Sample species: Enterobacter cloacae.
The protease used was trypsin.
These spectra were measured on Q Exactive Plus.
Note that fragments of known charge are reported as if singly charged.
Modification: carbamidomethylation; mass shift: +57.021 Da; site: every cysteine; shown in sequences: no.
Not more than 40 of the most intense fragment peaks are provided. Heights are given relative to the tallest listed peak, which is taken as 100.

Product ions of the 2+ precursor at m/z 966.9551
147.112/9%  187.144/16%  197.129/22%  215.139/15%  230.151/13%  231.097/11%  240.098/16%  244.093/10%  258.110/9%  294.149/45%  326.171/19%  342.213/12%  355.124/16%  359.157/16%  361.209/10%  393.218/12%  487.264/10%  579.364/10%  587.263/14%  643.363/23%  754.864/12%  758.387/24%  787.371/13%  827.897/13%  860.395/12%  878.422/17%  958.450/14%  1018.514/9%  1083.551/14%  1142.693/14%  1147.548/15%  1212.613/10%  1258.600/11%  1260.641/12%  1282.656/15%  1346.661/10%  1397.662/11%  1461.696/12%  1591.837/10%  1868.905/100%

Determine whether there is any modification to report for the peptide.
Yes, this peptide carries oxidation on M9 and oxidation on M15.

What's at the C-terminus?
That is lysine (K).

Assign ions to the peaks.
147.112 → y1 +K
294.149 → y2 +M[+15.9949]
393.218 → y3 +V
643.363 → y5 +HL
758.387 → y6 +D
1018.514 → y8 +M[+15.9949]I
1147.548 → y9 +E
1346.661 → y11 +AQ
1461.696 → y12 +D
215.139 → b2 +IT
587.263 → b5 +EQD
230.151 → y2-64
579.364 → y5-64
1083.551 → y9-64
1258.600 → y10-17
1282.656 → y11-64
1397.662 → y12-64
197.129 → b2-18
326.171 → b3-18
187.144 → a2
958.450 → parent-17(2+)
231.097 → TE internal
240.098 → EQ-18 internal
244.093 → QD internal
258.110 → EQ internal
359.157 → TEQ internal

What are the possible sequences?
1. ITEQDAQEM[+15.9949]IDHLVM[+15.9949]K (0.99)

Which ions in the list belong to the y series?
y1, y2, y3, y5, y6, y8, y9, y11 and y12.